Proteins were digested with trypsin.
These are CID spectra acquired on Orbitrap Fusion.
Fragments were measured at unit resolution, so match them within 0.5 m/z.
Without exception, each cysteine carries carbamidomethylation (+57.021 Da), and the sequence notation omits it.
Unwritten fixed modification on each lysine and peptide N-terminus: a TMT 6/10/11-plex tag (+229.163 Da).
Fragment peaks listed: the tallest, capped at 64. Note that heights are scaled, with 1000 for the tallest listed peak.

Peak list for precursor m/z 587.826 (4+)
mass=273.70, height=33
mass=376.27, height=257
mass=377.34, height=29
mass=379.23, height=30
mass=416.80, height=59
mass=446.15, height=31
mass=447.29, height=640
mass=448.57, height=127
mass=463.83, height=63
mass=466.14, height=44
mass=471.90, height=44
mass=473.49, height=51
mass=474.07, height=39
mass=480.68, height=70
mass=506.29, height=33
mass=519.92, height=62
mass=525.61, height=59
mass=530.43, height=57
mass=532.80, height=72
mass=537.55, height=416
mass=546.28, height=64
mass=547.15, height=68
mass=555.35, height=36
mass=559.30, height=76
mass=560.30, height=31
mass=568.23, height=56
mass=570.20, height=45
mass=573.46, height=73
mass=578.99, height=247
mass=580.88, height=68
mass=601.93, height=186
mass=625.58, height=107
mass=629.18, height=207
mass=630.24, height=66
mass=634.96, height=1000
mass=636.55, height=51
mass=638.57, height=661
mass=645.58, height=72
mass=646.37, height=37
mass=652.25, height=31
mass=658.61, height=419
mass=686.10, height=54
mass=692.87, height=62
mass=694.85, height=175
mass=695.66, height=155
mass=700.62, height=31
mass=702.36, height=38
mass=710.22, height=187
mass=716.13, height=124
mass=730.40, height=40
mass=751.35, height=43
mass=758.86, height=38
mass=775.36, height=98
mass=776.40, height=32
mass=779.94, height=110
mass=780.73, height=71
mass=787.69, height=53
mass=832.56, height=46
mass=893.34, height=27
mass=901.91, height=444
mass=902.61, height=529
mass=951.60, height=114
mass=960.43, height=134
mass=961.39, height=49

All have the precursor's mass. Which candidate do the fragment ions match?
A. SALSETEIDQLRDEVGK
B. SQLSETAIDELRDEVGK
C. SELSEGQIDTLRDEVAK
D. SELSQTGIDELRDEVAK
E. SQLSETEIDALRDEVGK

Answer: C (SELSEGQIDTLRDEVAK). The counts of b and y ions that match are 3 for A, 9 for B, 25 for C, 17 for D and 10 for E.

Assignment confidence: 0.99
Labelled peaks:
ion	m/z
y1	376.27
y1 13C	377.34
b2	446.15
y2	447.29
b8^2+	537.55
y3	546.28
b3	559.30
b3 13C	560.30
y8^2+	580.88
y15^3+	634.96
y9^2+	638.57
y10^2+	694.85
y11^2+	758.86
b5	775.36
b5 13C	776.40
b12^2+	779.94
b14^2+	901.91
b15^2+	951.60
b7	960.43
b7 13C	961.39